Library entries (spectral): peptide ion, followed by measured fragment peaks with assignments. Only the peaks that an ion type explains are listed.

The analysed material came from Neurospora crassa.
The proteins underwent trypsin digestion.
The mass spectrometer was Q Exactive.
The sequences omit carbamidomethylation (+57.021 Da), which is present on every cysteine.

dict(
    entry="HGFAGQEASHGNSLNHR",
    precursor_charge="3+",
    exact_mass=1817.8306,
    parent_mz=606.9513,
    peaks=[
    (101.0720,20,"imm(Q)"),
    (102.0560,40,"imm(E)"),
    (110.0720,999,"imm(H)"),
    (112.0870,14,"imm(R-NH3)"),
    (120.0810,40,"imm(F)"),
    (129.0660,19,"AG internal"),
    (158.0930,20,"y1-NH3"),
    (167.0930,85,"a2"),
    (175.1190,172,"y1"),
    (186.0880,34,"GQ internal"),
    (195.0880,280,"b2"),
    (197.1030,14,"SH-CO internal"),
    (205.0980,20,"y3-NH3(2+)"),
    (225.0990,17,"SH internal"),
    (257.1240,13,"AGQ internal"),
    (312.1780,54,"y2"),
    (315.1300,14,"GQE internal"),
    (324.1470,106,"b3-H2O"),
    (342.1580,74,"b3"),
    (413.1920,55,"b4"),
    (426.2200,39,"y3"),
    (467.7350,110,"y8(2+)"),
    (511.2520,18,"y9(2+)"),
    (538.2570,15,"y10-NH3(2+)"),
    (598.2700,56,"b6"),
    (601.2760,17,"precursor-NH3(3+)"),
    (626.3410,67,"y5"),
    (703.8290,49,"y13(2+)"),
    (710.2980,13,"b7-NH3"),
    (723.3520,20,"y6-NH3"),
    (727.3200,68,"b7"),
    (739.3370,51,"y14(2+)"),
    (740.3810,86,"y6"),
    (780.3750,67,"y7-NH3"),
    (797.4010,335,"y7"),
    (841.3890,30,"y16(2+)"),
    (867.3680,54,"b9-H2O"),
    (885.3820,60,"b9"),
    (917.4290,13,"y8-NH3"),
    (934.4640,113,"y8"),
    (1004.4720,15,"y9-NH3"),
    (1021.4980,85,"y9"),
    (1092.5220,45,"y10"),
    (1221.5500,39,"y11")
]
)
Assignment confidence: firm, 99%